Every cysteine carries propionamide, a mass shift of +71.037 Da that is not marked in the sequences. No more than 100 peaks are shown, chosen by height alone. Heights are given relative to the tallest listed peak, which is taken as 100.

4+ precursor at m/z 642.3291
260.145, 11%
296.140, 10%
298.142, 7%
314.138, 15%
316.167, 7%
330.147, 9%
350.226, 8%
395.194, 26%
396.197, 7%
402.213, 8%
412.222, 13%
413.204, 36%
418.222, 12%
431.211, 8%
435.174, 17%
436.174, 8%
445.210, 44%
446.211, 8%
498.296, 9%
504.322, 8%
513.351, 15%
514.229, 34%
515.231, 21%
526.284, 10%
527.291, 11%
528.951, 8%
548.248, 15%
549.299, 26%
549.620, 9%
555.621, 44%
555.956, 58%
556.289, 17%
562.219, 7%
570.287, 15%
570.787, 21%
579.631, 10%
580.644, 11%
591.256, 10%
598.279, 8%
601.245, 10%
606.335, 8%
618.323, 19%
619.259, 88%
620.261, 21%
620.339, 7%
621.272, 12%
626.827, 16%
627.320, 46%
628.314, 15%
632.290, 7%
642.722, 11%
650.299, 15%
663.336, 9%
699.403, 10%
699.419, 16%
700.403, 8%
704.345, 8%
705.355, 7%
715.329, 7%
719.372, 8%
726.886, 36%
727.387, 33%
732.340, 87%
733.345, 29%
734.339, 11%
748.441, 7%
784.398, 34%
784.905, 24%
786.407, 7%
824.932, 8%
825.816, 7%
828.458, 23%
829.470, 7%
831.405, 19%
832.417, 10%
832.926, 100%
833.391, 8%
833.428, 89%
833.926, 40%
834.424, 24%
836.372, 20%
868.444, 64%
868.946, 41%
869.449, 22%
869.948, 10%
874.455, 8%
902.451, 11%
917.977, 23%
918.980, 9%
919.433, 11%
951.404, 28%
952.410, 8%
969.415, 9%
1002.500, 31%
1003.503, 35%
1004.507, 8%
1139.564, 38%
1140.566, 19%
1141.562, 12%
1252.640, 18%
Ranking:
1. PSPYCIVAPDTVIHCEGEPIKR [high, 99%]
Chemical formula: C113H180N30O34S2
Mass error: +6.0 ppm
Bond coverage: 13 of 21
Taxon: Homo sapiens
Observed mass: 2565.287 Da
Peptide ends: one end was not made by the enzyme
What each peak is:
513.351 y4
699.419 y6
828.458 y7
1002.500 y8
1139.564 y9
570.287 y9^2
1252.640 y10
626.827 y10^2
418.222 y10^3
726.886 y12^2
784.398 y13^2
832.926 y14^2
555.621 y14^3
868.444 y15^2
917.977 y16^2
445.210 b4
619.259 b5
732.340 b6
831.405 b7
902.451 b8
618.323 y10-NH3^2
601.245 b5-H2O
591.256 a5
704.345 a6
874.455 a8
314.138 internal-PDT
413.204 internal-PDTV
446.211 b4 iso1
555.956 y14^3 iso1
556.289 y14^3 iso2
570.787 y9^2 iso1
620.261 b5 iso1
727.387 y12^2 iso1
733.345 b6 iso1
784.905 y13^2 iso1
833.428 y14^2 iso1
833.926 y14^2 iso2
834.424 y14^2 iso3
868.946 y15^2 iso1
869.449 y15^2 iso2
869.948 y15^2 iso3
1003.503 y8 iso1
1004.507 y8 iso2
1140.566 y9 iso1
1141.562 y9 iso2

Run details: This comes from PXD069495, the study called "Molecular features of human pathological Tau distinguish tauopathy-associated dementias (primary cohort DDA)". The sample was obtained from Homo sapiens. Sample details: material: cerebral cortex; clinical group: chronic traumatic encephalopathy; extract: sarkosyl-insoluble fraction. Digestion of the proteins employed trypsin. Data were collected on timsTOF Pro.